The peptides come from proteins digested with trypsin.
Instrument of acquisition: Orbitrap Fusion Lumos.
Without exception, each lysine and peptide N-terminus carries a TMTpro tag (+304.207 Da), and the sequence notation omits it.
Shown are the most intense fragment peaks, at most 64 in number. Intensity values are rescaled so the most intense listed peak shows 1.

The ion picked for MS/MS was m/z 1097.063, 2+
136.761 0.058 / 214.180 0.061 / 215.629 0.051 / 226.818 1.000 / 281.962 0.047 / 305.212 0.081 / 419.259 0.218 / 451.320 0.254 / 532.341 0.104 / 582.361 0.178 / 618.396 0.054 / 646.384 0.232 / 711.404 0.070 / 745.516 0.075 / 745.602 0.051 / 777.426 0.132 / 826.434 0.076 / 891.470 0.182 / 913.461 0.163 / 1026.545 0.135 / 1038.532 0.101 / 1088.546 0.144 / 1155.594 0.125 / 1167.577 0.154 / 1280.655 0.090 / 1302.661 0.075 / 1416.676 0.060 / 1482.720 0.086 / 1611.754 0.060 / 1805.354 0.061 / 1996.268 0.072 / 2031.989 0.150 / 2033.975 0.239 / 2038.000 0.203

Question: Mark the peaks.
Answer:
451.32: y1
582.36: y2
711.40: y3
826.43: y4
913.46: y5
1026.55: y6
1155.59: y7
1302.66: y8
419.26: b1
532.34: b2
646.38: b3
777.43: b4
891.47: b5
1038.53: b6
1167.58: b7
1280.66: b8
1482.72: b10
1611.75: b11
618.40: a3
1088.55: prec-NH3^2
305.21: tag ion

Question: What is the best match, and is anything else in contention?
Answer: NLNMNFELSDEMK
Reliability: 0.99

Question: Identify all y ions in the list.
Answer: y1, y2, y3, y4, y5, y6, y7 and y8.

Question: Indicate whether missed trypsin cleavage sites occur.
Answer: Missed cleavages: none.

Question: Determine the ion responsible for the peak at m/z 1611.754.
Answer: At m/z 1611.754 the ion is b11, which denotes the first 11 residues (NLNMNFELSDE), charge 1+.

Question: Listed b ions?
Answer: b1, b2, b3, b4, b5, b6, b7, b8, b10 and b11.